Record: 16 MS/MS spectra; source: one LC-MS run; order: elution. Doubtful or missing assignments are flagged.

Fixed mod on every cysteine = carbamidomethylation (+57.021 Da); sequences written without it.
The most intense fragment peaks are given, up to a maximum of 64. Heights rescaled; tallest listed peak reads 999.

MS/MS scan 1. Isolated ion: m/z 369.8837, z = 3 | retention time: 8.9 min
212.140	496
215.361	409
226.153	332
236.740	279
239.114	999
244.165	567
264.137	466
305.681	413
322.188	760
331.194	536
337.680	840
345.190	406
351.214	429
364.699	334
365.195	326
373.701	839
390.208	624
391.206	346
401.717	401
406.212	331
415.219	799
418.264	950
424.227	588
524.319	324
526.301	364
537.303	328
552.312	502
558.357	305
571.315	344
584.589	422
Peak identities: b2 = 239.114, b5(2+) = 345.190, b6-H2O(2+) = 364.699, b6(2+) = 373.701, b7-H2O(2+) = 415.219, y4 = 418.264, b7(2+) = 424.227, a4 = 524.319, b4 = 552.312
Possible identities:
1. HTLK(lac)HGTLK selected as M+1 [90%]
Protein's organism: Homo sapiens | Precursor neutral mass: 1106.629 Da (M+1 peak)

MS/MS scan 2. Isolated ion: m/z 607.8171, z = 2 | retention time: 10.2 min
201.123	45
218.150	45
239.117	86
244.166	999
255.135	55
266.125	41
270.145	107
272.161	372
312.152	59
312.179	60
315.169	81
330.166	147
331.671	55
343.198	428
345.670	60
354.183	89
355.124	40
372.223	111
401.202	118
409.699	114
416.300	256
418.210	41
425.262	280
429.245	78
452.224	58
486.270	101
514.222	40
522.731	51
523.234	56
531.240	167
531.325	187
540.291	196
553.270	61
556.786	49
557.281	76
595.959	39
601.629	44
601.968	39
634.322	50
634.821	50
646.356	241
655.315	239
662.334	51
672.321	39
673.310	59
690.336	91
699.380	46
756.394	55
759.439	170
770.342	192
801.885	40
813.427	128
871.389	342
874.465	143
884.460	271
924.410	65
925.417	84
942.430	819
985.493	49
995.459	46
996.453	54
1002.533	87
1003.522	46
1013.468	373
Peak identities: y2-NH3 = 201.123, y2 = 218.150, b2-H2O = 312.152, b2 = 330.166, y4 = 372.223, b3 = 401.202, y5 = 429.245, y6 = 486.270, y9 = 699.380, y10 = 756.394, y11 = 813.427, y12 = 884.460
Possible identities:
1. K(lac)EAGGGGVGGPGAK selected as M+1 [40%]
Precursor neutral mass: 1213.620 Da (M+1 peak)

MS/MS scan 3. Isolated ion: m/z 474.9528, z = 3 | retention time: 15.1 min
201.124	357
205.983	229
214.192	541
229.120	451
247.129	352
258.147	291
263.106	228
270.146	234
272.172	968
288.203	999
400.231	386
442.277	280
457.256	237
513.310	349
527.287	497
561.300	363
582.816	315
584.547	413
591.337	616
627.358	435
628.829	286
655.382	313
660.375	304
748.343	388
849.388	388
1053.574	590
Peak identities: a2 = 214.192, y2 = 272.172, y3 = 400.231, y4 = 513.310, y8(2+) = 527.287, y9-NH3(2+) = 582.816, y9(2+) = 591.337, y5 = 627.358, y10(2+) = 655.382, y8 = 1053.574
Possible identities:
1. LKKPEK(lac)NLQPR [70%]
Precursor neutral mass: 1421.837 Da

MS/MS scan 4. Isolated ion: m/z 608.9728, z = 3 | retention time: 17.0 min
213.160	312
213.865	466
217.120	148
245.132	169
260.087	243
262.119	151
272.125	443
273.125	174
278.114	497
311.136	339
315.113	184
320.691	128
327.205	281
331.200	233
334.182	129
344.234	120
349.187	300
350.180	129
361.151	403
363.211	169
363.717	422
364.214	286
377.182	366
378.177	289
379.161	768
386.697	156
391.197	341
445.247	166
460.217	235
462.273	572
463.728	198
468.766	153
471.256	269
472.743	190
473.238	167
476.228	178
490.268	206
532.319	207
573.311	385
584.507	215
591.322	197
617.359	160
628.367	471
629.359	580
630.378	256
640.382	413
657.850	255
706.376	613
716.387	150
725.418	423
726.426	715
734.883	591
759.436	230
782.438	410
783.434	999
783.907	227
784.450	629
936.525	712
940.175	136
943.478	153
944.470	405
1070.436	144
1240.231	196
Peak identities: b3 = 260.087, y5(2+) = 320.691, y8(2+) = 468.766, y5 = 640.382, y12(2+) = 657.850, y13(2+) = 706.376, y14(2+) = 734.883, y8 = 936.525
Possible identities:
1. SGDPGPGPSHPAQPK(lac)APR [35%]
Precursor neutral mass: 1823.897 Da

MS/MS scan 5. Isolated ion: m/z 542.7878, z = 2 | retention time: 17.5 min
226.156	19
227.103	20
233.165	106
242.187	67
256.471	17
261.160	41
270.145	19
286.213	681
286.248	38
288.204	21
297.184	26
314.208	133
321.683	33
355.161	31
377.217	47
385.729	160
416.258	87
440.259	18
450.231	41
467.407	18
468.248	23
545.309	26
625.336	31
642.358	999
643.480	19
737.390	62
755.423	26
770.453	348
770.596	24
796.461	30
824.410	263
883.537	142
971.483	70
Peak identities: a2 = 233.165, b2 = 261.160, y4 = 450.231, y7 = 824.410, y8 = 971.483
Possible identities:
1. IFSSK(lac)STSR [75%]
Precursor neutral mass: 1083.561 Da

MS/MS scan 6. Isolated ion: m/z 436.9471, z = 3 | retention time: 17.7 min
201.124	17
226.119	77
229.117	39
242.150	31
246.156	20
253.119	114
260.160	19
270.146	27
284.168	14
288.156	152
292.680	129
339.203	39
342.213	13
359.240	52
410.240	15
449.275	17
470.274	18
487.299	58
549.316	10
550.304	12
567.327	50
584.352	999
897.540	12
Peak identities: y1-H2O = 201.124, y7(2+) = 449.275, y7 = 897.540
Possible identities:
1. ALVKPKEVKPK(lac) [10%]
2. ALVKPK(lac)EVKPK [10%]
3. ALVKPKEVK(lac)PK [5%]
Precursor neutral mass: 1307.819 Da

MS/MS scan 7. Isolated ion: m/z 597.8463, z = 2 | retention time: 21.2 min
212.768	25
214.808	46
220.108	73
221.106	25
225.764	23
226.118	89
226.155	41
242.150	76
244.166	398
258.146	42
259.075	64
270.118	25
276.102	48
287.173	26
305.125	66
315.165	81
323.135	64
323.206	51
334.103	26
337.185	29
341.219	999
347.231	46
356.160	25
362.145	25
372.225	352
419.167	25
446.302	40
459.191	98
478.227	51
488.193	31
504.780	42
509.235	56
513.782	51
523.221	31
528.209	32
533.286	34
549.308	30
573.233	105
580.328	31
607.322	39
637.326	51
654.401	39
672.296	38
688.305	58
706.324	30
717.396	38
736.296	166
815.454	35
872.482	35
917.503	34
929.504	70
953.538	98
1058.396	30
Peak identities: -
Possible identities: none found
Precursor neutral mass: 1193.678 Da

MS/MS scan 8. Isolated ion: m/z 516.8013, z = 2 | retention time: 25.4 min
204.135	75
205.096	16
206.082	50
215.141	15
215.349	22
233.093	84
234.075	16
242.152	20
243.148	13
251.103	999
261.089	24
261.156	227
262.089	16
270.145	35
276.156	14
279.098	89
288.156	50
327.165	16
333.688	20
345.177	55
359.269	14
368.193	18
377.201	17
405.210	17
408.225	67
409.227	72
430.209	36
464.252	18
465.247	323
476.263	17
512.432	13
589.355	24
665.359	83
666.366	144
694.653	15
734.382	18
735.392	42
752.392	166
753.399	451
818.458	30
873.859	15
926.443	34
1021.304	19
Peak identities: b2 = 215.141, y2 = 276.156, y3 = 476.263, y4 = 589.355, y6 = 818.458
Possible identities:
1. TLTQIK(lac)EK [35%]
2. TLTQIKEK(lac) [5%]
Precursor neutral mass: 1031.588 Da

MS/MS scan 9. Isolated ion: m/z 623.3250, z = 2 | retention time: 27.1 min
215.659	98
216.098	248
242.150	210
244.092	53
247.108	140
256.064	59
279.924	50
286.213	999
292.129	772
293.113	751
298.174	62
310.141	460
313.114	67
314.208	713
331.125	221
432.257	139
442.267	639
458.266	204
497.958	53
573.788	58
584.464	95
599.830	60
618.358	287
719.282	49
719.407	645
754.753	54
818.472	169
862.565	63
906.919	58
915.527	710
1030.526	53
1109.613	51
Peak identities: b3 = 216.098, int GAD = 244.092, int PVT = 298.174, b4-H2O = 313.114, b4 = 331.125, y3 = 432.257, y8(2+) = 458.266, y5 = 618.358, y6 = 719.407, y7 = 818.472, y8 = 915.527
Possible identities:
1. SGADPVTSVGK(lac)R [90%]
Protein's organism: Homo sapiens | Precursor neutral mass: 1244.635 Da

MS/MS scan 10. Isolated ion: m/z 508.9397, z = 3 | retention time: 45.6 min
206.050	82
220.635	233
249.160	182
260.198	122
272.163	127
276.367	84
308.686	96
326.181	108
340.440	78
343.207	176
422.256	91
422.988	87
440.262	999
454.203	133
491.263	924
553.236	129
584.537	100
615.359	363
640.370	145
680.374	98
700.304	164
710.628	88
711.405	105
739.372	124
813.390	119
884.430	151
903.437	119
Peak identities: y4(2+) = 220.635, int AK(lac) = 272.163, y3-NH3 = 326.181, y3 = 343.207, y4 = 440.262, b6 = 553.236, y5 = 640.370, b7 = 700.304, y6 = 711.405, b8 = 813.390, b9 = 884.430
Possible identities:
1. ADTGHAFLAK(lac)PPAR selected as M+1 [40%]
Precursor neutral mass: 1523.797 Da (M+1 peak)

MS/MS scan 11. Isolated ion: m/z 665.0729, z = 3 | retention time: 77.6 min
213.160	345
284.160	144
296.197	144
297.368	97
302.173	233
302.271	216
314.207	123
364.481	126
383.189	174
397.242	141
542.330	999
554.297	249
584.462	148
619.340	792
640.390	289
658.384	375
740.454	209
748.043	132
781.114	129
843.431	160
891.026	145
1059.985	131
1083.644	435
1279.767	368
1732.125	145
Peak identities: b2 = 213.160, int TK(lac)-H2O = 284.160, b3-H2O = 296.197, int TK(lac) = 302.173, b3 = 314.207, b7-H2O(2+) = 397.242, y10(2+) = 542.330, y12(2+) = 640.390, y6 = 658.384, y13(2+) = 740.454, y16(2+) = 891.026, y10 = 1083.644, y12 = 1279.767
Possible identities:
1. LVTVTK(lac)PVPVTKPVTVSR [40%]
Precursor neutral mass: 1992.197 Da

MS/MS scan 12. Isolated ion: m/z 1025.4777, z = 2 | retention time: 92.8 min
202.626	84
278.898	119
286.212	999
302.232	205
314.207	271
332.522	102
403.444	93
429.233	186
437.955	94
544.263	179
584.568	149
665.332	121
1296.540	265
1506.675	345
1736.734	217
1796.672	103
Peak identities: a2 = 286.212, b2 = 314.207, b3 = 429.233, b4 = 544.263, y10 = 1296.540, y12 = 1506.675, y14 = 1736.734
Possible identities:
1. K(lac)IDDPIDEEEEFEELK [40%]
Precursor neutral mass: 2048.941 Da

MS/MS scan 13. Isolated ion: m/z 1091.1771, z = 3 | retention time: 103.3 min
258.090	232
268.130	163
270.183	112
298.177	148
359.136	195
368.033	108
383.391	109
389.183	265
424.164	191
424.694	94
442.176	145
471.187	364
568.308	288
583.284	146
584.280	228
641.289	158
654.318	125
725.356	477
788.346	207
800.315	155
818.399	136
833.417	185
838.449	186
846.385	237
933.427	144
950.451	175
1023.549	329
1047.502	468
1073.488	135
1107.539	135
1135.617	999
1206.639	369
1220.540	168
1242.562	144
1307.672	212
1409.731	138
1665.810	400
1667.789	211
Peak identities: int PC = 258.090, int PK(lac)-CO = 270.183, int PK(lac) = 298.177, int PCT = 359.136, b4-H2O = 471.187, y10(2+) = 568.308, y5 = 583.284, b5-H2O = 584.280, b6-H2O = 641.289, y6 = 654.318, y7 = 725.356, b7 = 788.346, y15(2+) = 833.417, y8 = 838.449, y10 = 1135.617, y11 = 1206.639, y12 = 1307.672, y15 = 1665.810
Possible identities:
1. EPFDLGEPEQSNGGFPCTTAPK(lac)IAASSSFR selected as M+2 [35%]
2. EPFDLGEPEQSN(deam)GGFPCTTAPK(lac)IAASSSFR selected as M+1 [5%]
Precursor neutral mass: 3270.509 Da (M+2 peak)

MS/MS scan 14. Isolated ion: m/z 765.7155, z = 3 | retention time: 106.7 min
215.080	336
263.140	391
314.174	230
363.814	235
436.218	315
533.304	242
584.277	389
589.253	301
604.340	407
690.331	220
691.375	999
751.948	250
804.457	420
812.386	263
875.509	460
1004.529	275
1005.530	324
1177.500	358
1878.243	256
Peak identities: y5 = 533.304, b10(2+) = 589.253, y6 = 604.340, y7 = 691.375, y8 = 804.457, y10 = 1004.529, y10 iso1 = 1005.530, b10 = 1177.500
Possible identities:
1. VEK(lac)DTMSDQALEALSASLGTR selected as M+1 [40%]
Precursor neutral mass: 2294.125 Da (M+1 peak)

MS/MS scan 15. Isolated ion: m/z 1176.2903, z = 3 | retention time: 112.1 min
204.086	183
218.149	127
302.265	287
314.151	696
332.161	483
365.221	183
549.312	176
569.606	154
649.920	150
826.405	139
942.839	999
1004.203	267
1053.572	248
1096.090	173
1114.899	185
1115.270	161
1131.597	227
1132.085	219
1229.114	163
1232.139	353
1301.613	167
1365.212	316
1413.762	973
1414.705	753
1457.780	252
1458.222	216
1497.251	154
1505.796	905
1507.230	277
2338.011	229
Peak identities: y2 = 218.149, int PSF-H2O = 314.151, int PSF = 332.161, int PPAV = 365.221, y20(2+) = 1096.090, y21(2+) = 1131.597, y13 = 1301.613, y26(2+) = 1365.212, y27(2+) = 1413.762, y29(2+) = 1505.796
Possible identities:
1. LAPSFPSPPAVSIASFVTVK(lac)RPGVTGENSNEVAK selected as M+1 [35%]
Precursor neutral mass: 3525.849 Da (M+1 peak)

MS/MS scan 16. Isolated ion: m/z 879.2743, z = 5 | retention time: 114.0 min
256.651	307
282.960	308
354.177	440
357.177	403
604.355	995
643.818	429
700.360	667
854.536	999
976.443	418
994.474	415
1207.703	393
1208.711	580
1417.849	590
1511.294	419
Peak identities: int PGAQ = 354.177, int IQD = 357.177, y11(2+) = 604.355, y7 = 854.536, b9-H2O = 976.443, b9 = 994.474, y11 = 1207.703, y11 iso1 = 1208.711, y13 = 1417.849
Possible identities:
1. NAQHVEVESIPLPDM(ox)PHAPSNILIQDIPLPGAQPPSILK(lac)K [25%]
2. NAQHVEVESIPLPDM(ox)PHAPSNILIQDIPLPGAQPPSILKK(lac) [10%]
Precursor neutral mass: 4391.335 Da

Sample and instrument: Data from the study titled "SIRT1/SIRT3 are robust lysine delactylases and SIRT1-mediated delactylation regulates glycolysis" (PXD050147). The sample was taken from Homo sapiens. The sample: strain: HepG2; material: cells; health: hepatoblastoma; genotype: SIRT1 knockout; extract: lysine lactylation peptide enrichment (pan anti-Kla). Protein digestion was performed with trypsin. Acquisition: HCD on Q Exactive HF.